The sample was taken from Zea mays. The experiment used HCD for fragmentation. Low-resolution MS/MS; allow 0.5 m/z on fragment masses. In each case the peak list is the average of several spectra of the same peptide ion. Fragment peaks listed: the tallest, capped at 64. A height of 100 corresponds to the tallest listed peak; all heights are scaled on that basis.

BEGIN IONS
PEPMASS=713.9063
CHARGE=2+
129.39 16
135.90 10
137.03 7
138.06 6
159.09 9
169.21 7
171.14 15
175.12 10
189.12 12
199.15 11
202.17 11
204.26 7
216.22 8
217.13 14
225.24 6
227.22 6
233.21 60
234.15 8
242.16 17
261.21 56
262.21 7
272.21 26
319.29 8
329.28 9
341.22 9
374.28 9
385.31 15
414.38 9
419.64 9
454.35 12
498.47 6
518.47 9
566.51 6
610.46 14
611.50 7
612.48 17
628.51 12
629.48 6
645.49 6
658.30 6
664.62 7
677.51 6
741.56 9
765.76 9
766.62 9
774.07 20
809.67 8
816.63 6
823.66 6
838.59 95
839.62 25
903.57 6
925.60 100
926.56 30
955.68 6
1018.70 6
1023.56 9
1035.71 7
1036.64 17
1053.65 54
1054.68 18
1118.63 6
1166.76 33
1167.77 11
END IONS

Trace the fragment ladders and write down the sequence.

Since the precursor at m/z 713.9063 has charge 2+, its neutral mass is 1425.798 Da.

y ladder as read from the C-terminus, with water plus a proton (19.018) as the base:
y1 175.12: +156.10 = R
y2 272.21: +97.09 = P
y3 385.31: +113.10 = L/I
y4 498.47: +113.16 = L/I
y5 612.48: +114.01 = N
y6 741.56: +129.08 = E
y7 838.59: +97.03 = P
y8 925.60: +87.01 = S
y9 1053.65: +128.05 = K/Q
y10 1166.76: +113.11 = L/I
Step from the last y ion to MH+: 260.05 = a gap (could be E + M, or F + L/I, or L/I + M(+15.99), or P + Y, in either order)

b fragments, read from the N-terminus, starting with one proton (1.007):
b2 261.21: +260.20 = a gap (could be E + M, or F + L/I, or L/I + M(+15.99), or P + Y, in either order)
b3 374.28: +113.07 = L/I

Result: [260.20 Da]L(K/Q)SPENLLPR, incomplete where a mass is shown. I and L are not distinguished.

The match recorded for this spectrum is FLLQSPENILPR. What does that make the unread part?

260.20 Da is FL, whose residues add up to 260.152.
Calculated mass 1425.798 Da; observed 1425.798 Da.

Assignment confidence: almost certain, 99%
What each peak is: y1 (175.12), a2 (233.21), b2 (261.21), y2 (272.21), b3 (374.28), y3 (385.31), y8-18(2+) (454.35), y4 (498.47), y9-18(2+) (518.47), y5 (612.48), y6 (741.56), y7 (838.59), y7 13C (839.62), y8 (925.60), y8 13C (926.56), y9-18 (1035.71), y9-17 (1036.64), y9 (1053.65), y9 13C (1054.68), y10 (1166.76), y10 13C (1167.77)